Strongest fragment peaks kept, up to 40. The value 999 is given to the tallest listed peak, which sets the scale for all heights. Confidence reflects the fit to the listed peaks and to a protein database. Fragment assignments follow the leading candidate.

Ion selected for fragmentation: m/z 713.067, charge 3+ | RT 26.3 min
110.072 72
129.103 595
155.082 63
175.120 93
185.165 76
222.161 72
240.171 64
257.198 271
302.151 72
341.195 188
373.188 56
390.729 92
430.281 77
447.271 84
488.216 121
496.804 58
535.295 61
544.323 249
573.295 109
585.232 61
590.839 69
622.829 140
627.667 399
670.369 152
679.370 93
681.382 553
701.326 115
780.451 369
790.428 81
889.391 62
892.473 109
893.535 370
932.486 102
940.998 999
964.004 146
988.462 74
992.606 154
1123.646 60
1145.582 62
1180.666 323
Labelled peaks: H immonium at 110.07, b2^2+ at 129.10, internal PG at 155.08, y1 at 175.12, b2-NH3 at 240.17, b2 at 257.20, internal PGF at 302.15, y6^2+ at 341.20, internal PGFA at 373.19, y7^2+ at 390.73, y4 at 430.28, y8^2+ at 447.27, internal PGFAD at 488.22, y9^2+ at 496.80, y5 at 544.32, b11^2+ at 573.30, y11^2+ at 590.84, b12^2+ at 622.83, y18^3+ at 627.67, b13-H2O^2+ at 670.37, b13^2+ at 679.37, y6 at 681.38, y7 at 780.45, y15^2+ at 790.43, y17^2+ at 892.47, y8 at 893.54, y18^2+ at 941.00, y9 at 992.61, y10 at 1123.65, b11 at 1145.58, y11 at 1180.67
Proposed sequence: KKPGFADNVGMVLVHNGVVR (99%)
Modified residues: none
Chemical formula: C95H157N29O25S
Calculated mass: 2136.1626 Da
Bonds covered: 12 of 19
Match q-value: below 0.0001
Protein: Molybdopterin synthase catalytic subunit (DVU_2212, Q729Y5)
Precursor neutral mass: 2136.179 Da

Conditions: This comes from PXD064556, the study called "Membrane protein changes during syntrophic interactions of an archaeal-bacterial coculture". The study covers Nitratidesulfovibrio vulgaris str. Hildenborough and Methanococcus maripaludis S2. The sample: material: whole cells; medium: CCMA medium, anaerobic, 37 °C; time: stationary phase. Digestion of the proteins employed trypsin. The instrument was Orbitrap Exploris 480, and the fragmentation method was HCD.